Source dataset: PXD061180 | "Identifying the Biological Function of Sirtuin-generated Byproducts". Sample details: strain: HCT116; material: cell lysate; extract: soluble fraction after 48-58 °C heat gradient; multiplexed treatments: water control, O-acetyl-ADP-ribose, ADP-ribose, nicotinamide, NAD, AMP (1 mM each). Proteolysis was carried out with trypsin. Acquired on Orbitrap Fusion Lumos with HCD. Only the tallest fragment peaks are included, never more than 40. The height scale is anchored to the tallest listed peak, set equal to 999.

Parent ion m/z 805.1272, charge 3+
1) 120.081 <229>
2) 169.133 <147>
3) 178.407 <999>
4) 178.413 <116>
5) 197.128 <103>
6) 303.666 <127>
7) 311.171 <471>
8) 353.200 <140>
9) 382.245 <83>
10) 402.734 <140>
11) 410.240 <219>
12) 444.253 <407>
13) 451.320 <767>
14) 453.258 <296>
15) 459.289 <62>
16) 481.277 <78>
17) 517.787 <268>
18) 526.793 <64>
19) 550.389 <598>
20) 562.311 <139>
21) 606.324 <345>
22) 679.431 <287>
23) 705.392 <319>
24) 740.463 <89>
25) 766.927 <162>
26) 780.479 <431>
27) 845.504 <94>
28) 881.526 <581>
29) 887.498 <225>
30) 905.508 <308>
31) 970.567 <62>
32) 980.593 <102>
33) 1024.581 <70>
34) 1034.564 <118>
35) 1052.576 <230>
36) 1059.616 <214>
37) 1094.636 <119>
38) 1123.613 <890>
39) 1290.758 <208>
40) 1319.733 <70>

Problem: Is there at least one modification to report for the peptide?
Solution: Yes, it bears a TMTpro tag on the N-terminus, oxidation on M3 and a TMTpro tag on K17.

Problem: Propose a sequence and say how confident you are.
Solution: [TMTpro]-PGM[Oxidation]VVTFAPVNVTTEVK[TMTpro]
Confidence: almost certain

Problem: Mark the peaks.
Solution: immonium F 120.08; internal PV-CO 169.13; internal PV 197.13; internal PVN 311.17; internal PVNV 410.24; y1 451.32; b2 459.29; y2 550.39; b3 606.32; y3 679.43; b4 705.39; b5-CH4SO 740.46; y4 780.48; y5 881.53; b6-H2O 887.50; b6 905.51; y6 980.59; a7 1024.58; b7-H2O 1034.56; b7 1052.58; b8-CH4SO 1059.62; y7 1094.64; b8 1123.61; y9 1290.76; b10 1319.73

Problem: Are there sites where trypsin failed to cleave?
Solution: None present.

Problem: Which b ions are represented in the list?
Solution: b2, b3, b4, b6, b7, b8 and b10.